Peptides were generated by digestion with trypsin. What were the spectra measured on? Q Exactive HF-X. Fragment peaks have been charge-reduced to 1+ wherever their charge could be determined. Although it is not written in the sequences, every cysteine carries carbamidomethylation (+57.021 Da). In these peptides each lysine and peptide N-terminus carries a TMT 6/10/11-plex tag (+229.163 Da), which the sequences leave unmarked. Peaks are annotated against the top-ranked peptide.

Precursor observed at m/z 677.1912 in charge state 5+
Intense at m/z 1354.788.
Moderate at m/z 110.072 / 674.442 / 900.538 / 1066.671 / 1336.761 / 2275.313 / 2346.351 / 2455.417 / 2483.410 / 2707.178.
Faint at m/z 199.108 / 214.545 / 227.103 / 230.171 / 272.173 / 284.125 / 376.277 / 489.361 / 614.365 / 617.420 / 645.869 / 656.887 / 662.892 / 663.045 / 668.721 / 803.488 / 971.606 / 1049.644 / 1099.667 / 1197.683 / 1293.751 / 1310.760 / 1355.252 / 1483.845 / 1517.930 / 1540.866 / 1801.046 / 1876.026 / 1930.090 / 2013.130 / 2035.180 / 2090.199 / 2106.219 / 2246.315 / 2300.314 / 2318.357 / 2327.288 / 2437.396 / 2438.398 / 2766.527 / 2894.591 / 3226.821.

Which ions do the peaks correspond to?
* 110.072 = H immonium
* 230.171 = whole tag
* 284.125 = int(PEG)
* 376.277 = y1
* 489.361 = y2
* 614.365 = b6 2+
* 617.420 = y3
* 674.442 = y4
* 803.488 = y5
* 900.538 = y6
* 971.606 = b4
* 1099.667 = b5
* 1483.845 = b8
* 1540.866 = b9
* 2035.180 = b11
* 2106.219 = b12

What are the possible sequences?
KQQQQQQQGHKAPAAHPEGQLK, very high

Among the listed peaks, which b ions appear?
b4, b5, b6, b8, b9, b11 and b12.

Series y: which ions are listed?
y1, y2, y3, y4, y5 and y6.